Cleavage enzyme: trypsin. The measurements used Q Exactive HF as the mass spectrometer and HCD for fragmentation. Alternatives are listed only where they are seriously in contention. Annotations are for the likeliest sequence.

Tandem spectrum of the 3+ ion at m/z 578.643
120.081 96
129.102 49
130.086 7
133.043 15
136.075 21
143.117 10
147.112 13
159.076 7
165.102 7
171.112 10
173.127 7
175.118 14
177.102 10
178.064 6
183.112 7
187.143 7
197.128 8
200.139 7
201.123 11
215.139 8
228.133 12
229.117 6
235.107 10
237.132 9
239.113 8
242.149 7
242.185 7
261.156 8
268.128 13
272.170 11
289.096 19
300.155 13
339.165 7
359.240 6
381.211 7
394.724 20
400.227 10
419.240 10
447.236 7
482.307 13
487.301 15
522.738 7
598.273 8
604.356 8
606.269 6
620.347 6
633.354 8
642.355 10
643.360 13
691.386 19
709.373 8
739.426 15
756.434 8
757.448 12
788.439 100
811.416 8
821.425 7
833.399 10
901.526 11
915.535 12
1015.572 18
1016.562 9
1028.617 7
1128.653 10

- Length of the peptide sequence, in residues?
  Peptide length = 15 residues.

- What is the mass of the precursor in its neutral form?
  1732.907 Da, found by subtracting 1.00728 from the m/z and multiplying the difference by 3.

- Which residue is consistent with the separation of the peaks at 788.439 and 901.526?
  The gap amounts to 113.087; the matching residue is leucine or isoleucine (L/I) at residue mass 113.084.

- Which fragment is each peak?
  y7 788.44, F immonium 120.08, y7++ 394.72, y6 691.39, internal C(cam)Q 289.10, y9 1015.57, C(cam) immonium 133.04, y1 175.12, internal LN 228.13, y8 901.53, y2 272.17, y3 419.24, a2 143.12, y10 1128.65, b2 171.11, b7 833.40, y5 604.36, internal LN-CO 200.14, internal QL 242.15, y11-NH3++ 620.35, b5 606.27

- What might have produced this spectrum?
  LGFC(cam)QLNLPSGKFPR (very strong)

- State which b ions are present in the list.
  b2, b5 and b7.

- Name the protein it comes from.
  Sodium/potassium-transporting ATPase subunit alpha-2 (ATP1A2, P50993), residues 550 to 564.